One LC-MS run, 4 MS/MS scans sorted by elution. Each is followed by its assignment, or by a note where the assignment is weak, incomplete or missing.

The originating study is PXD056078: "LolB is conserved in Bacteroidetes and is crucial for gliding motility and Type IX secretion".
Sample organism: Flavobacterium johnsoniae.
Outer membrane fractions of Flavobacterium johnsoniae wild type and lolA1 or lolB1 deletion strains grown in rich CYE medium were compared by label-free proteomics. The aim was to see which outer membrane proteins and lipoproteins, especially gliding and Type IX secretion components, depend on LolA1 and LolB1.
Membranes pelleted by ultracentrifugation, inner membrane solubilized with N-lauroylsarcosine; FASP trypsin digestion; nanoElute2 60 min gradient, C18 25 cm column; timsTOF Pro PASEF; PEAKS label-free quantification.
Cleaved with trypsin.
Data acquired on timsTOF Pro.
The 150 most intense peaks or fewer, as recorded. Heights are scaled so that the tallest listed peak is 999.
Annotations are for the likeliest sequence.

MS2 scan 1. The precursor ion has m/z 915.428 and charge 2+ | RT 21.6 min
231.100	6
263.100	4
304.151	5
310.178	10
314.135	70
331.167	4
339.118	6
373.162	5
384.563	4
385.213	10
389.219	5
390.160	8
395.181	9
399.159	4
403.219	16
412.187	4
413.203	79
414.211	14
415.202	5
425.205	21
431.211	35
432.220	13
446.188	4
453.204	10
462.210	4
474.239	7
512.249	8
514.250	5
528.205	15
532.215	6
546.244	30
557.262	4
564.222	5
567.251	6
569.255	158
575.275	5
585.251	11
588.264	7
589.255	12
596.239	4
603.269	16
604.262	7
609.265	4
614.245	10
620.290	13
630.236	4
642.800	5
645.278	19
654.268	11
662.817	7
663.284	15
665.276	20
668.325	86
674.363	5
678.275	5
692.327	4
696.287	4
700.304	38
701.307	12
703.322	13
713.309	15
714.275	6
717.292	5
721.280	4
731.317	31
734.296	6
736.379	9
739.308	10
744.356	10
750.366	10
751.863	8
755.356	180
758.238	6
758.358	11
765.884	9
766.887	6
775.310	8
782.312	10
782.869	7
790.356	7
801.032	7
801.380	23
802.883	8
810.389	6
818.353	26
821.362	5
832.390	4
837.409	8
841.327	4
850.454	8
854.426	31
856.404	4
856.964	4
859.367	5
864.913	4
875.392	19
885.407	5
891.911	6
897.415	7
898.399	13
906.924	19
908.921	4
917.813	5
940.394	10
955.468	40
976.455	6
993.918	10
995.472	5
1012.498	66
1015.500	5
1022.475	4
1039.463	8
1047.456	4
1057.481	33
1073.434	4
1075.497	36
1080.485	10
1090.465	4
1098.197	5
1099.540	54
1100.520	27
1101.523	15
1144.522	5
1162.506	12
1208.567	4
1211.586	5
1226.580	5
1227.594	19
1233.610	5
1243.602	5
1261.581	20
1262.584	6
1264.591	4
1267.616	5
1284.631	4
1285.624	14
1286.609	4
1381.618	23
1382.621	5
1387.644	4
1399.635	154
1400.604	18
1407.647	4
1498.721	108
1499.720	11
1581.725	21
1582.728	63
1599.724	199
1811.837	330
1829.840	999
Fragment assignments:
y2 +YK	310.178
y3 +D	425.205
y5 +GS	569.255
y6 +V	668.325
y7 +S	755.356
y8 +V	854.426
y9 +T	955.468
y10 +G	1012.498
y11 +S	1099.540
y12 +Q	1227.594
y13 +G	1284.631
y13(2+)	642.800
y14 +N(deam)	1399.635
y15 +V	1498.721
y16 +T	1599.724
y17(2+) +E	864.913
b2 +TE	231.100
b4 +TV	431.211
b5 +N(deam)	546.244
b6 +G	603.269
b7 +Q	731.317
b8 +S	818.353
b9 +G	875.392
b11 +TV	1075.497
b12 +S	1162.506
b13 +V	1261.581
y8-NH3	837.409
y10-NH3	995.472
y14-H2O	1381.618
y16-H2O	1581.725
y16-NH3	1582.728
y17-NH3(2+)	856.404
b3-H2O	314.135
b4-H2O	413.203
b6-H2O	585.251
b7-H2O	713.309
b11-H2O	1057.481
b12-H2O	1144.522
b13-H2O	1243.602
b15-H2O	1387.644
a3	304.151
a4	403.219
a7	703.322
a8	790.356
precursor-NH3(2+)	906.924
precursor	1829.840
b13 M+1	1262.584
y14-H2O M+1	1382.621
y15 M+1	1499.720
Peptide: TETVN(deam)GQSGTVSVGSDYK [99%]
PTMs: deamidation on N5
Theoretical neutral mass: 1828.8327 Da
Measured neutral mass: 1828.841 Da

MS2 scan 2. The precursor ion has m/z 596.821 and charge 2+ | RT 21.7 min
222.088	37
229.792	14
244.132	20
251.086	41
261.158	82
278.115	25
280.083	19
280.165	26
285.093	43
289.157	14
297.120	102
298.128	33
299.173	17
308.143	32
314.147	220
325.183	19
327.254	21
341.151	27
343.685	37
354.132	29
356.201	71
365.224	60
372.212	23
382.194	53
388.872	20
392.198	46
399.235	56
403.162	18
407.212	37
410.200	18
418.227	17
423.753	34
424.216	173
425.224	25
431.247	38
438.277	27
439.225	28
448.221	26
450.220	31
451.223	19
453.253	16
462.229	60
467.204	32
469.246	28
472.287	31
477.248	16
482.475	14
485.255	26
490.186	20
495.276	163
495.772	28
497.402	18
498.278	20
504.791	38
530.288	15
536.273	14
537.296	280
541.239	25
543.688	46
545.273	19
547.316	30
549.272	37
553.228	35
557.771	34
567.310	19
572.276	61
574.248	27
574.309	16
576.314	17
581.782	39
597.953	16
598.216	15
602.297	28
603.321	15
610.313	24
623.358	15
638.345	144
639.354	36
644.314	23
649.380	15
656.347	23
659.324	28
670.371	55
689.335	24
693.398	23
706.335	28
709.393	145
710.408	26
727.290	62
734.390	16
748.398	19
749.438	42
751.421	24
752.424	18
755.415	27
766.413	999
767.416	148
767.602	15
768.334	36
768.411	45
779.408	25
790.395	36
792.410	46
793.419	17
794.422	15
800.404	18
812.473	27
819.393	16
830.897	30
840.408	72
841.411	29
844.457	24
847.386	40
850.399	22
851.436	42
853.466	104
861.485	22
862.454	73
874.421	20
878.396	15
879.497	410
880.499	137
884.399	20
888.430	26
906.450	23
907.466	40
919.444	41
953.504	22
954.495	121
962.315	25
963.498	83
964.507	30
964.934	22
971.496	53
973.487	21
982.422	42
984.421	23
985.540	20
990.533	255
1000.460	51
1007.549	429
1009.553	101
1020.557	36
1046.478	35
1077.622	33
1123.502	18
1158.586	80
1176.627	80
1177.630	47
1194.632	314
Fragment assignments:
y2 +NK	261.158
y3 +Y	424.216
y4 +I	537.296
y5 +T	638.345
y6 +A	709.393
y7 +G	766.413
y8 +I	879.497
y9 +Q	1007.549
b3 +GQQ	314.147
b7	656.347
y2-NH3	244.132
y7-H2O	748.398
y8-H2O	861.485
y8-NH3	862.454
y8-H2O(2+)	431.247
y9-NH3	990.533
y9-H2O(2+)	495.276
b3-NH3	297.120
b4-NH3	410.200
b8-H2O	751.421
int YN	278.115
int QIG	299.173
y5 M+1	639.354
b8-H2O M+1	752.424
y7 M+1	767.416
y8 M+1	880.499
Peptide: GQQIGATIYNK [99%]
PTMs: none
Theoretical neutral mass: 1191.6248 Da
Measured neutral mass: 1191.627 Da
Cleavage: one end was not made by the enzyme

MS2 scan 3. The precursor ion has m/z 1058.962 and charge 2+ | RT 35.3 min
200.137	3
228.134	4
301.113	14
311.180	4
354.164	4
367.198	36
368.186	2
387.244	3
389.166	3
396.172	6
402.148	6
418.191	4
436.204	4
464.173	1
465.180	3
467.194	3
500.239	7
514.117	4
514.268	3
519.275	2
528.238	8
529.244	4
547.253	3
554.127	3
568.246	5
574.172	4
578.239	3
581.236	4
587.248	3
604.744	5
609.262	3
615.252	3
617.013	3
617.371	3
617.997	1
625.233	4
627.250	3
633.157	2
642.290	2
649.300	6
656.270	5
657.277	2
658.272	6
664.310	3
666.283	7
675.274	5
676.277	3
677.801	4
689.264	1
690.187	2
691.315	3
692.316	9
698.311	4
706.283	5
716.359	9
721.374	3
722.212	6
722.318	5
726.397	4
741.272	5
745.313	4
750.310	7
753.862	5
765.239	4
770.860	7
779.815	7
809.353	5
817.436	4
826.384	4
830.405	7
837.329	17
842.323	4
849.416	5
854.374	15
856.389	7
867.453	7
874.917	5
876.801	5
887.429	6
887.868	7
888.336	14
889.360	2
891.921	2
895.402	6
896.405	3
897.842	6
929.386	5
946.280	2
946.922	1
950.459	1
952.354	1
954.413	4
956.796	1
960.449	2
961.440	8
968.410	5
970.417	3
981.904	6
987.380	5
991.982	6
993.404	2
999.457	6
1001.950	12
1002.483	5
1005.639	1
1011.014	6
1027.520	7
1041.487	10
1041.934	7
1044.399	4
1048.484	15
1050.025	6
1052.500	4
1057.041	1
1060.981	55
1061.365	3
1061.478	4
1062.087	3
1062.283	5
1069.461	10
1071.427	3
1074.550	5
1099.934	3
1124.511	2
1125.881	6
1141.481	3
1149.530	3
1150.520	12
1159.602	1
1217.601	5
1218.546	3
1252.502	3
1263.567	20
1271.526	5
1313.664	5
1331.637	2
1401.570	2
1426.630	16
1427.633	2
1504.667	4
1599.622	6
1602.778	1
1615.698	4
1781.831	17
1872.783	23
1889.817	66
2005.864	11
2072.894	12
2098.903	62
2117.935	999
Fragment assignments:
y3 +GYK	367.198
y4 +F	514.268
y6 +TT	716.359
y7 +N	830.405
y8 +M	961.440
y9 +S	1048.484
y10 +T	1149.530
y11 +N	1263.567
y12 +Y	1426.630
y16	1889.817
y17(2+) +I	1001.950
b2 +NI	228.134
b5 +N(deam)GQ	528.238
b6 +Y	691.315
b7 +Y	854.374
b8 +N	968.410
b9 +T	1069.461
b12 +SMN	1401.570
y16-NH3	1872.783
b7-NH3	837.329
a2	200.137
b5 M+1	529.244
y12 M+1	1427.633
Peptide: NIN(deam)GQYYNTSMNTTFGYK [75%]; or NINGQ(deam)YYNTSMNTTFGYK [10%]; or none of these [15%]
Same sequence; the site is what is uncertain.
Measured neutral mass: 2115.909 Da

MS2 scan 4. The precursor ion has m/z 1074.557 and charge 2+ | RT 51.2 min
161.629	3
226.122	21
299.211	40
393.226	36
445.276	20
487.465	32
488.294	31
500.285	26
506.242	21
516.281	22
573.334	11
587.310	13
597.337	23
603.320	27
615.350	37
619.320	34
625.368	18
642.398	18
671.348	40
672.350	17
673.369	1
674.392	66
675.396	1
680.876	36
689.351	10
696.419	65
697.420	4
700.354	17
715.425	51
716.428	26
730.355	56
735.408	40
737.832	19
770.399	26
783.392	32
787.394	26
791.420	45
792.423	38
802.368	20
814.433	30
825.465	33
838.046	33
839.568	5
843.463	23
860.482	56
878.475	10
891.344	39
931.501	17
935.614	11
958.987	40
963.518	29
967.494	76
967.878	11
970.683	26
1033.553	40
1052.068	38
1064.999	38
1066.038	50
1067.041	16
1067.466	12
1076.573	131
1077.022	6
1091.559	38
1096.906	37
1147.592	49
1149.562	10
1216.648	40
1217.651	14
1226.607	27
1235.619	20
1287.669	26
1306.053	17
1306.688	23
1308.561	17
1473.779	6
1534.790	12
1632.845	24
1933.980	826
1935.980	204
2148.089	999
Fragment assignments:
y3 +FAR	393.226
y7	791.420
y9 +EI	1033.553
y11 +GG	1147.592
y16	1632.845
y19 +PGF	1933.980
y19(2+)	967.494
b5	516.281
b6 +V	615.350
b8 +VE	843.463
y5-NH3	603.320
y19-NH3(2+)	958.987
b6-H2O	597.337
b7-H2O	696.419
b8-H2O	825.465
b13-H2O	1226.607
precursor-NH3(2+)	1066.038
int PGFVV	500.285
b7-H2O M+1	697.420
y7 M+1	792.423
Peptide: TIPGFVVEASGGEIGNNLFAR [90%]
PTMs: none
Theoretical neutral mass: 2147.1011 Da
Measured neutral mass: 2147.099 Da
Cleavage: one end was not made by the enzyme